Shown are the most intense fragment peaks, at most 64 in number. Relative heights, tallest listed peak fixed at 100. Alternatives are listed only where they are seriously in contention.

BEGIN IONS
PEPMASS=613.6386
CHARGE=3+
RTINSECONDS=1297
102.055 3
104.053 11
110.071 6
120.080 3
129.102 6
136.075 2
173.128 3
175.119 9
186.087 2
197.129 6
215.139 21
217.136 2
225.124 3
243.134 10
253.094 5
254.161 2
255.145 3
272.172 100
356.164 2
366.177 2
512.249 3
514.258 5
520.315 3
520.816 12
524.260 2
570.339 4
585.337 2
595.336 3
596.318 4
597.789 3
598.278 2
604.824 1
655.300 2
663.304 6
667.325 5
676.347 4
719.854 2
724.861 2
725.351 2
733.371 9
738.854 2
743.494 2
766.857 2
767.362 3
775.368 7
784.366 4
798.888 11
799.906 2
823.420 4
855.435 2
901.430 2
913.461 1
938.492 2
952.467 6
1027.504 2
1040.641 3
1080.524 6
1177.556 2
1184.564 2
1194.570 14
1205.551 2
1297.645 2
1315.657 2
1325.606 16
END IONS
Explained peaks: 175.119: y1 +R; 272.172: y2 +P; 524.260: y4 +HD; 938.492: y8; 676.347: y11 2+ +QER; 733.371: y12 2+ +N; 798.888: y13 2+ +M; 855.435: y14 2+ +L; 243.134: b2 +EL; 901.430: b7; 1315.657: b11; 784.366: b13 2+ +HD; 254.161: y2-H2O; 255.145: y2-NH3; 823.420: y7-H2O; 724.861: y12-NH3 2+; 225.124: b2-H2O; 356.164: b3-H2O; 1184.564: b10-H2O; 1297.645: b11-H2O; 775.368: b13-H2O 2+; 102.055: a1; 215.139: a2; 253.094: internal HD; 366.177: internal LHD; 667.325: internal PGFLHD; 104.053: imm. M; 110.071: imm. H; 120.080: imm. F
Top hit: ELMNQERPGFLHDPR
Confidence: 99%
Runners-up: none found
Modified residues: none; Molecular formula: C79H123N25O24S; Share of listed intensity explained: 64%; Cleavages seen: 8 of 14

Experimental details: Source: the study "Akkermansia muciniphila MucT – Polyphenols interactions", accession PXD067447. Sample from Akkermansia muciniphila ATCC BAA-835. Recorded for this sample: strain: MucT (ATCC BAA-835); material: cells; medium: basal medium; treatment: vehicle control; time: 12 h. enzyme=trypsin. Instrument used: Orbitrap Exploris 480. Fragmentation used: HCD.